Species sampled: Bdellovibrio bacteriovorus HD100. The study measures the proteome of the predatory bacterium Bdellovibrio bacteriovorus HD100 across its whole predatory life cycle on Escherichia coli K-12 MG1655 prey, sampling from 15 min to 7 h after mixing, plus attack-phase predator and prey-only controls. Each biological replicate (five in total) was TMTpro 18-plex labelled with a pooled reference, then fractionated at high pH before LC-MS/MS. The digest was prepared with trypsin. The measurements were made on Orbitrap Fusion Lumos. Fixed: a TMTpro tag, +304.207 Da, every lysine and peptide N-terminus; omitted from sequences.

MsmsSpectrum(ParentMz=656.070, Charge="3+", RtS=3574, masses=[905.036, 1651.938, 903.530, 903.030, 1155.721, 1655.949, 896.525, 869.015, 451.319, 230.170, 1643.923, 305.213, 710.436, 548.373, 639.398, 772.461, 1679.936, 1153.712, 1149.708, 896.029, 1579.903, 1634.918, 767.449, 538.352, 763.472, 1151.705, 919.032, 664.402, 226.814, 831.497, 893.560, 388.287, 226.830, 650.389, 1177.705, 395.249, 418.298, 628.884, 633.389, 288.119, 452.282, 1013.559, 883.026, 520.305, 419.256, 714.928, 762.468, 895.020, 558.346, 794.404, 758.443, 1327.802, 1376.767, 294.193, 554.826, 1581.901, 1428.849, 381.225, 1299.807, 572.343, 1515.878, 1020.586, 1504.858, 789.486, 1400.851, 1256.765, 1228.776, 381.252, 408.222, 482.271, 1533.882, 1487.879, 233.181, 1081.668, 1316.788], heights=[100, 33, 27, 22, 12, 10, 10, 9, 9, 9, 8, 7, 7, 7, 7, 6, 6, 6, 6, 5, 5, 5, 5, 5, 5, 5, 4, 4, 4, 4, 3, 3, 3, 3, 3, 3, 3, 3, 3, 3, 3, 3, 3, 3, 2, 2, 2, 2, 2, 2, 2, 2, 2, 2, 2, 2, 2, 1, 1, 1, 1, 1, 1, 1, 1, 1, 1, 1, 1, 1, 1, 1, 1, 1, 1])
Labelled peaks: 305.213 (whole tag), 395.249 (b4(2+)), 419.256 (b1), 451.319 (y1), 520.305 (b2), 538.352 (y2), 572.343 (b8(2+)), 628.884 (b9(2+)), 633.389 (b3), 639.398 (y3), 650.389 (p-NH3(3+)), 664.402 (b10(2+)), 710.436 (y4), 714.928 (b11(2+)), 758.443 (b12(2+)), 772.461 (b4-NH3), 789.486 (b4), 1013.559 (b7-NH3), 1177.705 (y9), 1228.776 (a9), 1256.765 (b9), 1299.807 (a10), 1316.788 (y10-NH3), 1327.802 (b10), 1400.851 (a11), 1428.849 (b11), 1487.879 (a12), 1515.878 (b12)
Best match: NTIRPGSLLATSK
Conf.: 0.99
Alternative assignments: none found
Formula: C74[13C]14H154N20[15N]4O25 | Calculated monoisotopic mass: 1965.1868 Da | Bond coverage: 9 of 12 | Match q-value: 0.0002 | From protein: Uncharacterized protein (Bd2744, Q6MJM8) | Order not shown by the fragments: P5-L8